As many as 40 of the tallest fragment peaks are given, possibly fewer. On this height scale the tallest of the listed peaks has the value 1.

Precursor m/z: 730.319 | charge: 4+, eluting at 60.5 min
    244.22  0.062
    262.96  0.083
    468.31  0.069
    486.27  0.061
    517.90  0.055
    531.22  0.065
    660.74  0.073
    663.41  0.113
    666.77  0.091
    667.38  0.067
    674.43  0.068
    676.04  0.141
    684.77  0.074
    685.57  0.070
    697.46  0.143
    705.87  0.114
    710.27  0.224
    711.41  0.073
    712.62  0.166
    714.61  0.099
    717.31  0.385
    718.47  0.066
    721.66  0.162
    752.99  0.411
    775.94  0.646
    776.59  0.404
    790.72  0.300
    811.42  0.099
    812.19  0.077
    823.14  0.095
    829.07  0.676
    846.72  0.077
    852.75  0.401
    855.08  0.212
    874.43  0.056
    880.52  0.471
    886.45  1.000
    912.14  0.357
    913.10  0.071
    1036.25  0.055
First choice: DM[+15.9949]TADIGKTFNSAPSDDFYYYSEKH, probable, 90%
Elemental formula: C129H180N30O46S
Matched intensity: 58%
Backbone bonds with an ion: 10 of 24
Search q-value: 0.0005
Observed mass: 2917.247 Da
Order not shown by the fragments: D1-M2, G7-K8, T9-F10, P14-H25
Marked peaks: {"262.96": "b2+", "517.90": "y12+++", "663.41": "y5+ or b6+", "676.04": "b13-H2O++", "684.77": "b13++", "752.99": "y19+++", "775.94": "y12++", "790.72": "y20+++", "811.42": "y13++", "829.07": "y21+++", "852.75": "y22+++", "855.08": "y14++", "886.45": "y23+++", "912.14": "y15++", "1036.25": "y17++"}

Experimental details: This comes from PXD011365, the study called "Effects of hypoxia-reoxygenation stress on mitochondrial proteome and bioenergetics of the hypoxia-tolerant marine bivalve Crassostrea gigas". Material from Magallana gigas was analysed. Sample details: material: gill mitochondria. The protein sample was treated with trypsin for digestion. Which fragmentation method? CID. The fragment scans are low resolution (about ±0.5 m/z).